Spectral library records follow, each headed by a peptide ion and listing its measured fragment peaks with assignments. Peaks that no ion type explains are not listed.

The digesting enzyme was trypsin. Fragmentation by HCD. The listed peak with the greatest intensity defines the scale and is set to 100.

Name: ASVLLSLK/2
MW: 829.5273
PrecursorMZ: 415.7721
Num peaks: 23
129.103 36 y1-18
130.086 23 y1-17
131.082 50 a2
141.067 7 b2-18
147.113 55 y1
159.077 43 b2
159.113 39 int. SV-28
185.165 22 int. VL-28
187.110 9 int. SV
199.181 12 int. LL-28
213.160 11 int. VL
227.177 12 int. LL
240.135 40 b3-18
260.197 35 y2
296.198 12 int. LLS-18
300.192 11 int. SVL
314.208 19 int. LLS
347.229 47 y3
413.275 7 int. SVLL
460.314 57 y4
573.398 100 y5
672.468 46 y6
759.500 31 y7
Confidence: 99%

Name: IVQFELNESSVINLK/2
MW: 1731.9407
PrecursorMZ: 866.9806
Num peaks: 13
185.165 93 a2
213.160 51 b2
341.219 80 b3
374.241 55 y3
405.175 28 int. QFE
487.323 47 y4
751.896 27 y13-18^2
760.464 47 y7
889.509 45 y8
1003.547 100 y9
1116.630 79 y10
1245.682 67 y11
1392.742 62 y12
Confidence: 99%

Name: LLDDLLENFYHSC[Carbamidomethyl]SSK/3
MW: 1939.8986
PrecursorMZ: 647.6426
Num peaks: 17
199.181 100 a2
201.124 16 int. LD-28
227.176 28 b2
229.120 9 int. LD
342.204 9 b3
344.146 61 y6-18^2
457.231 20 b4
568.245 23 y5
686.307 14 y11^2
705.297 28 y6
857.880 20 y14^2
868.366 19 y7
1015.430 15 y8
1129.465 23 y9
1240.525 13 y10-18
1258.506 22 y10
1371.597 13 y11
Confidence: 99%

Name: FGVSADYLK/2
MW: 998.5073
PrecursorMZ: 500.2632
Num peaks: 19
120.081 100 F immonium
129.102 9 y1-18
130.086 3 y1-17
136.076 20 Y immonium
147.113 8 y1
177.102 11 a2
187.108 2 int. VS
205.098 23 b2
260.198 7 y2
274.104 8 int. SAD
350.135 2 int. ADY
423.262 6 y3
437.168 7 int. SADY
538.289 4 y4
609.325 7 y5
678.349 2 y6-18
696.358 35 y6
795.426 10 y7
852.448 24 y8
Confidence: 99%

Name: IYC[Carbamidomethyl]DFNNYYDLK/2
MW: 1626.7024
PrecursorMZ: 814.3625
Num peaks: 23
249.160 100 a2
260.198 35 y2
276.065 25 int. C[Carbamidomethyl]D
277.155 27 b2
324.103 9 int. YC[Carbamidomethyl]
375.224 21 y3
392.159 6 int. NNY
423.136 10 int. C[Carbamidomethyl]DF
437.185 7 b3
439.129 15 int. YC[Carbamidomethyl]D
537.176 6 int. C[Carbamidomethyl]DFN
538.288 27 y4
676.298 5 y10^2
701.358 18 y5
912.406 6 y7-17
929.443 27 y7
1059.495 6 y8-17
1076.514 30 y8
1174.522 5 y9-17
1191.538 47 y9
1334.531 11 y10-17
1351.564 59 y10
1514.633 9 y11
Confidence: 99%